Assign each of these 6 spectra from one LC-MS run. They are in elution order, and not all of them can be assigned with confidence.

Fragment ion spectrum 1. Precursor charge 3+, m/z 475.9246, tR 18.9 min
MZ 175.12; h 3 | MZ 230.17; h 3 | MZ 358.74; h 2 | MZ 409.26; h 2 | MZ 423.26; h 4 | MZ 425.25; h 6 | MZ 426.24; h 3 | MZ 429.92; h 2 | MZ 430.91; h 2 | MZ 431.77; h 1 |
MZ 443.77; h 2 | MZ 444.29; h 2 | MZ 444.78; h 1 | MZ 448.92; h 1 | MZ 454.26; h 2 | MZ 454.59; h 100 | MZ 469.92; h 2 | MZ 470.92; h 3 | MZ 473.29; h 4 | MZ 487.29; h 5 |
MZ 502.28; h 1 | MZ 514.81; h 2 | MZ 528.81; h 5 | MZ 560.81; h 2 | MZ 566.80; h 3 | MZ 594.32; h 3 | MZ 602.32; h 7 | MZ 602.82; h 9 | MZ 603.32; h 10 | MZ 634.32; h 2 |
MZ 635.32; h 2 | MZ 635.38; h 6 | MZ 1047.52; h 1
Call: (+229.16)-EK(+229.16)EQM(+15.99)MR
Posterior probability: 80%
Close rivals: (+229.16)-EK(+229.16)EQMM(+15.99)R (prob. 5%)
Marked peaks, taking the likeliest candidate: 454.59 = parent-CH4SO^3, 487.29 = b4^2, 423.26 = b3^2, 230.17 = cleaved tag, 175.12 = y1, 469.92 = parent-H2O^3, 560.81 = b5^2, 358.74 = b2^2

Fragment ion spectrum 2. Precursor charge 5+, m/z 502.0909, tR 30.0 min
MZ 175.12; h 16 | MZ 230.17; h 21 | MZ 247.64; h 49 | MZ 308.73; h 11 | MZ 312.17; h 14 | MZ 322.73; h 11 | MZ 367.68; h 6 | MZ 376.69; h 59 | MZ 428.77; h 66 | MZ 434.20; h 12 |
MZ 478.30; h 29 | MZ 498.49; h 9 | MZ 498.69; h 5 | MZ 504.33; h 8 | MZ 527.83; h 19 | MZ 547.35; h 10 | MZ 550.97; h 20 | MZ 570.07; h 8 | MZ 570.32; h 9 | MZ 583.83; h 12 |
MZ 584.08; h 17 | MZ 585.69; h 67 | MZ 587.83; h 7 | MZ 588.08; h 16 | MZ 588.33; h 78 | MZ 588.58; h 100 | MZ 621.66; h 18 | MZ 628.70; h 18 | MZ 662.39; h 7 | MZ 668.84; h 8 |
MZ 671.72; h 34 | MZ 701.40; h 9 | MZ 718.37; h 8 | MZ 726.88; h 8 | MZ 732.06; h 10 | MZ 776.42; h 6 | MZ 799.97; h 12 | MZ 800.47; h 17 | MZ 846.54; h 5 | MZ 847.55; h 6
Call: (+229.16)-GK(+229.16)PDVVVK(+229.16)EDEEYRR
Posterior probability: 99%
Close rivals: nothing close
Marked peaks: 585.69 = b10^3, 428.77 = b4^2, 376.69 = y5^2, 247.64 = y3^2, 671.72 = b12^3, 478.30 = b5^2, 230.17 = cleaved tag, 550.97 = y11^3, 527.83 = b6^2, 621.66 = y13^3, 628.70 = b11^3, 175.12 = y1, 312.17 = y4^2, 434.20 = y6^2, 322.73 = b2^2, 547.35 = b9^3, 701.40 = int. VK(+229.16)ED, 498.49 = parent-H2O^5, 718.37 = y9-NH3^2, 668.84 = y8-NH3^2, 504.33 = b8^3, 726.88 = y9^2, 367.68 = y5-H2O^2, 776.42 = y10^2, 498.69 = parent-NH3^5

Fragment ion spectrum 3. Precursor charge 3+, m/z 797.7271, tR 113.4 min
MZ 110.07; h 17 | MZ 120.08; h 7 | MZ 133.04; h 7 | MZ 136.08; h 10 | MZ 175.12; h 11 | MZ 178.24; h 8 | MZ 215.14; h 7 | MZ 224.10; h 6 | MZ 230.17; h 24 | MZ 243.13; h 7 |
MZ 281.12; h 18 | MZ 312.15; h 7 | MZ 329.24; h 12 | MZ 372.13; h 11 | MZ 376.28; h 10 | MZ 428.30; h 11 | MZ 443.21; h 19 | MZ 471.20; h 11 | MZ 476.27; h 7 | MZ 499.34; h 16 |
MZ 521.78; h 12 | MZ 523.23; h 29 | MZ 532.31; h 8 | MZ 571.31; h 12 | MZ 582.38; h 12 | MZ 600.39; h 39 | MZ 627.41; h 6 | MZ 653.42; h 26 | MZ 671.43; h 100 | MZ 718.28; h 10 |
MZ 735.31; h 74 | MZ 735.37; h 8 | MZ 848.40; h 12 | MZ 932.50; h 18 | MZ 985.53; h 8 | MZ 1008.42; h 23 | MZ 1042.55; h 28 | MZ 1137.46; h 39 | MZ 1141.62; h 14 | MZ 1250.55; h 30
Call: (+229.16)-VVATAPGC(+57.02)GVIEC(+57.02)IPDC(+57.02)TSR
Posterior probability: 99%
Close rivals: nothing close
Marked peaks: 671.43 = b5, 735.31 = y6, 1137.46 = y9, 600.39 = b4, 1250.55 = y10, 523.23 = y4, 1042.55 = b9, 653.42 = b5-H2O, 230.17 = cleaved tag, 1008.42 = y8, 499.34 = b3, 1141.62 = b10, 582.38 = b4-H2O, 848.40 = y7, 329.24 = b1, 175.12 = y1, 372.13 = int. PGC(+57.02)G, 471.20 = int. PGC(+57.02)GV, 428.30 = b2, 718.28 = y6-NH3, 985.53 = b8, 133.04 = Imm-C(cam), 215.14 = int. IE-CO, 243.13 = int. IE

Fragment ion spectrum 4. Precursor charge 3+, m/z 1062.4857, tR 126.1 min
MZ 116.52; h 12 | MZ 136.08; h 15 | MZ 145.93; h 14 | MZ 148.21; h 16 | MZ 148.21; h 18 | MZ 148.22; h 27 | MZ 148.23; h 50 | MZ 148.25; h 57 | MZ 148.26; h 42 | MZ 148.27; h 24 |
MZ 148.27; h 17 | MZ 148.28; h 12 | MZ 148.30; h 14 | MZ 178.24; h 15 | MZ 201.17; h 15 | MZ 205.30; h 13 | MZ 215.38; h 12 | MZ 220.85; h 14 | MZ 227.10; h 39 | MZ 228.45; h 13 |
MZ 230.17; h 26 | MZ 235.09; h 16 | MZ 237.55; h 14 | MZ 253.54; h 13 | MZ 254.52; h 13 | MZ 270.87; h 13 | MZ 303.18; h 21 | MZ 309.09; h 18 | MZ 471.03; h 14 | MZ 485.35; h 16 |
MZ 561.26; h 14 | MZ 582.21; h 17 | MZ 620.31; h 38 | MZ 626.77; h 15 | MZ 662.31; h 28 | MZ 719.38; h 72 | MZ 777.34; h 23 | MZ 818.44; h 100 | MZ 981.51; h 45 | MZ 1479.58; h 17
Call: (+229.16)-MC(+57.02)VVVYPEVEGGSGTEELNEDTEEQR
Posterior probability: 90%
Close rivals: nothing close
Marked peaks: 818.44 = b5, 719.38 = b4, 981.51 = b6, 620.31 = b3, 662.31 = y5, 230.17 = cleaved tag, 777.34 = y6, 303.18 = y2, 136.08 = Imm-Y, 561.26 = y4

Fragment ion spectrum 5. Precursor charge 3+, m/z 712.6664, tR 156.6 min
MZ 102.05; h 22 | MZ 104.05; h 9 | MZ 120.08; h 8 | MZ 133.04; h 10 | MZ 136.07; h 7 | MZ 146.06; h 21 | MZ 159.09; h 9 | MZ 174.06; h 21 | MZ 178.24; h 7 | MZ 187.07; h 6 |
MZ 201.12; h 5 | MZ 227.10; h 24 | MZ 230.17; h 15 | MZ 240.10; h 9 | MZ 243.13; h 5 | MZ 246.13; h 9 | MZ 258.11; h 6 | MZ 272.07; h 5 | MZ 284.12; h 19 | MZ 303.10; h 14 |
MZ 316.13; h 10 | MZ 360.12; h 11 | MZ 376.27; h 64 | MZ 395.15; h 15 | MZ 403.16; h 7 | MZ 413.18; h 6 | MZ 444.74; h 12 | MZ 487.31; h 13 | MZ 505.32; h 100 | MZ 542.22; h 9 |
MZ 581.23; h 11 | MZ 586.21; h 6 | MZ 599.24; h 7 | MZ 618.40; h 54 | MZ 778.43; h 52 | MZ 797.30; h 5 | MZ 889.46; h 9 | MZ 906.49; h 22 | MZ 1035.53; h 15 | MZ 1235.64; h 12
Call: (+42.01)-MEGPEWESLEQC(+57.02)LEK(+229.16)
Posterior probability: 99%
Close rivals: nothing close
Marked peaks: 505.32 = y2, 376.27 = y1, 618.40 = y3, 778.43 = y4, 227.10 = int. PE, 906.49 = y5, 102.05 = Imm-E, 146.06 = a1, 174.06 = b1, 284.12 = int. EGP, 230.17 = cleaved tag, 1035.53 = y6, 303.10 = b2, 487.31 = y2-H2O, 444.74 = y5-H2O^2, 1235.64 = y8, 360.12 = b3, 133.04 = Imm-C(cam), 316.13 = int. EW, 889.46 = y5-NH3, 542.22 = int. PEWE, 159.09 = Imm-W, 104.05 = Imm-M, 240.10 = int. EQ-H2O, 403.16 = int. WES, 586.21 = b5, 413.18 = int. PEW, 187.07 = int. EG, 258.11 = int. EQ, 201.12 = int. SL, 243.13 = int. LE

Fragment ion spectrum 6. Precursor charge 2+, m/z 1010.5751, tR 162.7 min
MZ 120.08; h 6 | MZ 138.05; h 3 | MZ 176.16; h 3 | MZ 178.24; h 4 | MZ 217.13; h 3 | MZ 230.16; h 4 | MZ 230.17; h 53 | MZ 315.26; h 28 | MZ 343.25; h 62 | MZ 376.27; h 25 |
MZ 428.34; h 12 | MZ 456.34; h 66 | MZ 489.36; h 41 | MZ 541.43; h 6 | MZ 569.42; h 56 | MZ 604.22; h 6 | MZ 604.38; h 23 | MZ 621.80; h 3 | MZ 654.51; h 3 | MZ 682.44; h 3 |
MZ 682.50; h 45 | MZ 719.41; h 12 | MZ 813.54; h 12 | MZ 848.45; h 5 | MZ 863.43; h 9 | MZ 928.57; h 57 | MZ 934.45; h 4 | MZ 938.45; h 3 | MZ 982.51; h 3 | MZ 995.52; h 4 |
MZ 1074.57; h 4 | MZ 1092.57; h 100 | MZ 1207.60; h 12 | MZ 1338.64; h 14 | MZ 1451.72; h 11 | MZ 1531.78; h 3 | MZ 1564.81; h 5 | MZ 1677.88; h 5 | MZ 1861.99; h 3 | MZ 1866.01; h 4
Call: (+229.16)-LIILMDPFEDDLK(+229.16)
Posterior probability: 99%
Close rivals: nothing close
Marked peaks: 1092.57 = y7, 456.34 = b2, 343.25 = b1, 928.57 = b6, 569.42 = b3, 230.17 = cleaved tag, 682.50 = b4, 489.36 = y2, 315.26 = a1, 376.27 = y1, 604.38 = y3, 1338.64 = y9, 719.41 = y4, 428.34 = a2, 813.54 = b5, 1207.60 = y8, 1451.72 = y10, 541.43 = a3, 604.22 = int. PFEDD, 120.08 = Imm-F, 848.45 = y5, 1564.81 = y11, 1677.88 = y12, 995.52 = y6, 1074.57 = y7-H2O, 654.51 = a4, 1531.78 = b11

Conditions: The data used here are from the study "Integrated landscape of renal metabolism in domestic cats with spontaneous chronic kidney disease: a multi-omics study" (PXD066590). Sample source (organism): Felis catus. Tissue bead-beaten in RIPA, spiked with beta-lactoglobulin, reduced, alkylated, acetone precipitated, trypsin/Lys-C digested, TMT 6-plex labelled, pooled, RP and SCX cleaned; nanoLC-MS/MS on Orbitrap Fusion Lumos, three injections per TMT set. Experimental condition: material: kidney cortex. Proteolytic enzyme: trypsin. Data were collected on Orbitrap Fusion Lumos.